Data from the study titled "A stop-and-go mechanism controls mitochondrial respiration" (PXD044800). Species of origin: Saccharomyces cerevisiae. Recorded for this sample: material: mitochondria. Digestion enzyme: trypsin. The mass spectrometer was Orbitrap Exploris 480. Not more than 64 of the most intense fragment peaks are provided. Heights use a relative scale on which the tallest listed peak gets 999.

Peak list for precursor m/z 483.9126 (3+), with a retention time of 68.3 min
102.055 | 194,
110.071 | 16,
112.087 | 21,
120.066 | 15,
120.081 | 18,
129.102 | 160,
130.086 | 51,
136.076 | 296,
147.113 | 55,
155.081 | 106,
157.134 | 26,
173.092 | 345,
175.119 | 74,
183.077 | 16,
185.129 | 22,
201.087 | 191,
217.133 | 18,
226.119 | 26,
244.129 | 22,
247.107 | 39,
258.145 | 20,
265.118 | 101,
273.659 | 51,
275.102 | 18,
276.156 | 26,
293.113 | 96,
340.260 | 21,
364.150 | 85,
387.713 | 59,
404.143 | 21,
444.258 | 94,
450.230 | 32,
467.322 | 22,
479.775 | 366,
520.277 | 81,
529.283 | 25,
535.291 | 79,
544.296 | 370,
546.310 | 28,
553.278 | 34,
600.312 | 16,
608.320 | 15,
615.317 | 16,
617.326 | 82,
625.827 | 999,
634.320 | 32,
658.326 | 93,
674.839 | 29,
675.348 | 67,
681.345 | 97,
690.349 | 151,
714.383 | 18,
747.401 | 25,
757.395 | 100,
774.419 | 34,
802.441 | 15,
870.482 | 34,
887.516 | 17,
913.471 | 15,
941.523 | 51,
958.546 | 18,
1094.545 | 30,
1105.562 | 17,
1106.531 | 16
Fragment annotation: 147.113: y1 | 276.156: y2 | 520.277: y4 | 634.320: y5 | 747.401: y6 | 1105.562: y9 | 553.278: y9^2+ | 617.326: y10^2+ | 674.839: y11^2+ | 450.230: y11^3+ | 173.092: b3^2+ | 129.102: y1-H2O | 130.086: y1-NH3 | 258.145: y2-H2O | 608.320: y10-H2O^2+ | 102.055: Imm-E | 120.081: Imm-F
Potential peptides:
* TN(+0.98)KDDKLNPFEK: very strong, 99%
Formula: C63H100N16O23; Precursor mass error: +0.9 ppm; Intensity explained: 23%; Backbone bonds with an ion: 8 of 11; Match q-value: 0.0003; From protein: Citrate/oxoglutarate carrier protein (YHM2, Q04013); Taxon: Saccharomyces cerevisiae; Observed mass: 1448.716 Da; Order not shown by the fragments: D4-K6, P9-F10